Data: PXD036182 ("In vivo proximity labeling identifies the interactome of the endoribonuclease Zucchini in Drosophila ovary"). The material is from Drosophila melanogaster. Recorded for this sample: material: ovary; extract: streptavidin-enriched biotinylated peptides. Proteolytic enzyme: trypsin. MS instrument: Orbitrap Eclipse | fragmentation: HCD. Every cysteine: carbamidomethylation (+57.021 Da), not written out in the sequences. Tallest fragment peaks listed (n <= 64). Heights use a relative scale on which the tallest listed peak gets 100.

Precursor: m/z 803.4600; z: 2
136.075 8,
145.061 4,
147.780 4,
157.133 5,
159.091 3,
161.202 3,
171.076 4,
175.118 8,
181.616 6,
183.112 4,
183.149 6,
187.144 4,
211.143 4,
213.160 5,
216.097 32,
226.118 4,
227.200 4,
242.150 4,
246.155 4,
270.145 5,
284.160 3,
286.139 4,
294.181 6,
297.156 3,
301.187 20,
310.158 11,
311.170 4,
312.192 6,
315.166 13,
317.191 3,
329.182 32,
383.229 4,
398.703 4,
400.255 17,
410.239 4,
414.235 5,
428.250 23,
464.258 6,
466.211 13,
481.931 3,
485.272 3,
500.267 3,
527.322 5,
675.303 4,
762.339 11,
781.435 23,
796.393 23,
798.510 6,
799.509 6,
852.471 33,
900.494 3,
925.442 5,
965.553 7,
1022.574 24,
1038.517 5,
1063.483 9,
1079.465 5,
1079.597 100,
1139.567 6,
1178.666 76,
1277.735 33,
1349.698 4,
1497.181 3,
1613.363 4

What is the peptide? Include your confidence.
SGAIVVGGLAGFIFAAR
Conf.: high
Competing matches: -

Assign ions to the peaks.
145.061 [b2], 175.118 [y1], 213.160 [int. IV], 216.097 [b3], 242.150 [int. GAI], 246.155 [y2], 301.187 [a4], 311.170 [b4-H2O], 317.191 [y3], 329.182 [b4], 400.255 [a5], 410.239 [b5-H2O], 428.250 [b5], 464.258 [y4], 527.322 [b6], 781.435 [y7], 852.471 [y8], 965.553 [y9], 1022.574 [y10], 1079.597 [y11], 1178.666 [y12], 1277.735 [y13]

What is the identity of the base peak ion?
The peak at m/z 1079.597 belongs to y11, i.e. the last 11 residues (GGLAGFIFAAR), charge 1+.

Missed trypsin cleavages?
There are none.

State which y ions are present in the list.
y1, y2, y3, y4, y7, y8, y9, y10, y11, y12 and y13.